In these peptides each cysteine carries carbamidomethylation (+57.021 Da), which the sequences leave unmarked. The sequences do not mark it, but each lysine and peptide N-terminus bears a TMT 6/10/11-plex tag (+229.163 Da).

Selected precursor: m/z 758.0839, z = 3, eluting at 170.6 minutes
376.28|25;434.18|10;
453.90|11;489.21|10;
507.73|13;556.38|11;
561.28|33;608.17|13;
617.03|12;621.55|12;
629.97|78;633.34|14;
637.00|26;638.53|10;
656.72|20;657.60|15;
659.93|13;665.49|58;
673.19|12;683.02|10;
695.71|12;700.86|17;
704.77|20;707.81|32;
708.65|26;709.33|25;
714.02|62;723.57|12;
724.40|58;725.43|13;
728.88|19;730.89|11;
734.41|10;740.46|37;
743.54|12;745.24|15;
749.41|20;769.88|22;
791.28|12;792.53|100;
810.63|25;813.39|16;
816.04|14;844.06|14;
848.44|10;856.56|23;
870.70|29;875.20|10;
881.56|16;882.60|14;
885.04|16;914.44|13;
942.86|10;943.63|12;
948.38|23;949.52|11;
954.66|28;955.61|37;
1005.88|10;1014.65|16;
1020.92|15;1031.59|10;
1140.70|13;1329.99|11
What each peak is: y8 (856.56), y9 +S (943.63), y10 +A (1014.65), b3 +LNV (556.38), b7 (1031.59), b9^2 +NL (629.97), b10^2 +A (665.49), b14^2 (870.70), b17^2 +SVN (1020.92), b16-H2O^2 (954.66)
Suggested sequence: LNVTSTWNLASPLLSVNVD [high]
Molecular formula: C99[13C]4H167N24[15N]O32; Calculated mass: 2271.2314 Da; Explained intensity: 21%; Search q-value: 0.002; Source protein: Propionyl-CoA carboxylase alpha chain, mitochondrial (Pcca, Q91ZA3); Taxon: Mus musculus; Observed mass: 2271.230 Da; Termini: one end was not made by the enzyme; Residues whose order the peaks leave open: L1-V3, T4-W7, N8-L9, P12-L14, S15-N17, V18-D19

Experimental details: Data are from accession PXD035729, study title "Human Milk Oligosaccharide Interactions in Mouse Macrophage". The sample derives from Mus musculus. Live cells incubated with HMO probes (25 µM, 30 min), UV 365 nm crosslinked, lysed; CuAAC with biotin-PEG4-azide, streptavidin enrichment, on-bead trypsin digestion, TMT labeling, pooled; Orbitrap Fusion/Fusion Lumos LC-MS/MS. Conditions of this sample: strain: RAW 264.7; material: macrophage cells; extract: streptavidin enrichment of probe-crosslinked proteins. The protease used was trypsin. The fragmentation method was CID. Low-resolution MS/MS; allow 0.5 m/z on fragment masses.